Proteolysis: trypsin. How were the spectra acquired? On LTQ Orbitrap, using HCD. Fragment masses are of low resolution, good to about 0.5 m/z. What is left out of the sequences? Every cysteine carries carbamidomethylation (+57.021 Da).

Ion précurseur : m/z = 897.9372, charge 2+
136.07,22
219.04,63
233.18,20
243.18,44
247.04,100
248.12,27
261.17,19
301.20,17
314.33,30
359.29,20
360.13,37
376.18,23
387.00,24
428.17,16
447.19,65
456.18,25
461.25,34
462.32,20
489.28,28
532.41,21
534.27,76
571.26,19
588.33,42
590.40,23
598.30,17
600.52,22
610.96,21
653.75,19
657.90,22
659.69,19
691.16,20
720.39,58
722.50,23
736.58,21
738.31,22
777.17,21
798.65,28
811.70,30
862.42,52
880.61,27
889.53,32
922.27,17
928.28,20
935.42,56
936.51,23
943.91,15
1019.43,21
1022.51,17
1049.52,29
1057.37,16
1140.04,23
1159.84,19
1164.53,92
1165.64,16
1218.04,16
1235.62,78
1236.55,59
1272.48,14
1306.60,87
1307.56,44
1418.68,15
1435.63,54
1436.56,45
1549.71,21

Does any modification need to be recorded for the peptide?
No, nothing to report.

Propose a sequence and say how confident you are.
* VFLEAADNSQWSAQTK - near certain

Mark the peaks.
247.04 (b2), 1164.53 (y10), 1306.60 (y12), 1235.62 (y11), 534.27 (y5), 447.19 (y4), 219.04 (a2), 1236.55 (y11 13C), 720.39 (y6), 935.42 (y8), 1435.63 (y13), 1436.56 (y13 13C), 1307.56 (y12 13C), 360.13 (b3), 461.25 (a4), 1049.52 (y9), 489.28 (b4), 248.12 (y2), 936.51 (y8 13C), 376.18 (y3), 653.75 (y12++), 1165.64 (y10 13C), 1418.68 (y13-NH3)

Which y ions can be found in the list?
y2, y3, y4, y5, y6, y8, y9, y10, y11, y12 and y13.

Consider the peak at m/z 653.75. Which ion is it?
The ion y12++ accounts for m/z 653.75: the last 12 residues (AADNSQWSAQTK), charge 2+.

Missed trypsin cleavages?
Missed cleavages: none.

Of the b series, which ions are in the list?
b2, b3 and b4.